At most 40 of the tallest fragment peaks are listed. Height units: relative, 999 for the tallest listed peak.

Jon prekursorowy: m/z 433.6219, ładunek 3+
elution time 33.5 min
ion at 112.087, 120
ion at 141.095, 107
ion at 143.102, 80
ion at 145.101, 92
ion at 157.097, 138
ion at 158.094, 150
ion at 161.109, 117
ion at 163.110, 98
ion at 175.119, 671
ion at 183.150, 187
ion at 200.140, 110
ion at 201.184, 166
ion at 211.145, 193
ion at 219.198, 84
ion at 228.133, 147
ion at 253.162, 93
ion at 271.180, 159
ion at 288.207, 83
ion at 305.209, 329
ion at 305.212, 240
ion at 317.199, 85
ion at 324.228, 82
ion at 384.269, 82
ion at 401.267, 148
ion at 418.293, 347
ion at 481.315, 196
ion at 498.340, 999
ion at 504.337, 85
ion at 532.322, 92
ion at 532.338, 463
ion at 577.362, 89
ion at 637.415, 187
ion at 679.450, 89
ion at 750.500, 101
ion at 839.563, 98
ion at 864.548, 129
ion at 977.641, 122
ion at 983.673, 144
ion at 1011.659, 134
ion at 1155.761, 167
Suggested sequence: [iTRAQ8plex]-LNIRPLLR, firm
Monoisotopic mass: 1297.8501 Da
Precursor mass error: -4.8 ppm
Matched intensity: 72%
Bond coverage: 5 of 7
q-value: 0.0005
Neutral mass: 1297.844 Da
Residues the ladder does not order: I3-R4, P5-L6
Peak annotations:
112.087	imm. R-NH3
158.094	y1-NH3
175.119	y1
183.150	int. PL-CO
200.140	int. NI-CO
211.145	int. PL
228.133	int. NI
271.180	y2-NH3
288.207	y2
305.212	tag ion
324.228	int. PLL
384.269	y6^2
401.267	b4^2
418.293	b1
481.315	y4-NH3
498.340	y4
504.337	a2
532.338	b2
637.415	y5-NH3
750.500	y6-NH3
864.548	y7-NH3
983.673	a6
1011.659	b6

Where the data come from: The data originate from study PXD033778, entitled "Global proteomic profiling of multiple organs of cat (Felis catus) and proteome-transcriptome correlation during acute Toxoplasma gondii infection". Sample origin: Felis catus. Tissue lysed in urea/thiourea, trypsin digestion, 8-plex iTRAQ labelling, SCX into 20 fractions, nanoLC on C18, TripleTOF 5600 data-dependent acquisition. Recorded for this sample: time: 7 days post-infection. enzyme=trypsin. Instrument of acquisition: TripleTOF 5600.